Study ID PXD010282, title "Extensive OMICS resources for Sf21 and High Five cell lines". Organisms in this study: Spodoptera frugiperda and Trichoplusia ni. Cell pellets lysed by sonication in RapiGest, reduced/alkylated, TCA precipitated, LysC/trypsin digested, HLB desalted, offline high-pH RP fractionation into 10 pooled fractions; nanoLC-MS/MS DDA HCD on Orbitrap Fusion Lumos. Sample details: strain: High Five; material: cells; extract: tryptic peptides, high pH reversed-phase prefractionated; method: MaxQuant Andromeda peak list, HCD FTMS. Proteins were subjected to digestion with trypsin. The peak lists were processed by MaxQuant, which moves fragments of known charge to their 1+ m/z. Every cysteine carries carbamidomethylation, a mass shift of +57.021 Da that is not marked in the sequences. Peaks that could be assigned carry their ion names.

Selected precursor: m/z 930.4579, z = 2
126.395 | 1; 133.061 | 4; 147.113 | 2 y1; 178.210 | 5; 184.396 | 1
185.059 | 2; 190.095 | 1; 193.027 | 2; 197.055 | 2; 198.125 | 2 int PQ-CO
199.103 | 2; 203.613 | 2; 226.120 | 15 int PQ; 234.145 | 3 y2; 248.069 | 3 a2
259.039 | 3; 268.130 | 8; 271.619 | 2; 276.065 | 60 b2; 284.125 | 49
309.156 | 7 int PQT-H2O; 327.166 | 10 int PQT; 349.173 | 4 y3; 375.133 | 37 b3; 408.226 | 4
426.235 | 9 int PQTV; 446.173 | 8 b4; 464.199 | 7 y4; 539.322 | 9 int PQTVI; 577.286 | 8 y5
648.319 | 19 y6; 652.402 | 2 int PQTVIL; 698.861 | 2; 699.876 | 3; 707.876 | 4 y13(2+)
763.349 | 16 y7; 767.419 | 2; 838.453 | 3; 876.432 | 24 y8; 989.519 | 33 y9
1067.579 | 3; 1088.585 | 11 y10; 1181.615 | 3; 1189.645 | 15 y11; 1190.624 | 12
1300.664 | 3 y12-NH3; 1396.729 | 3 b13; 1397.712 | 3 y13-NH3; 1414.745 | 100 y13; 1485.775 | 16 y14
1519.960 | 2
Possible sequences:
#1 DCVAPQTVILDALDDSK | 0.99
Formula: C78H130N20O30S
Monoisotopic mass: 1858.8982 Da
Explained intensity: 79%
Cleavages seen: 14 of 16
Protein: GTP-binding protein 2-like (LOC113508880, A0A7E5X548)
Position in protein: 533-549
Neutral mass: 1858.901 Da
Residues whose order the peaks leave open: D1-C2, P5-Q6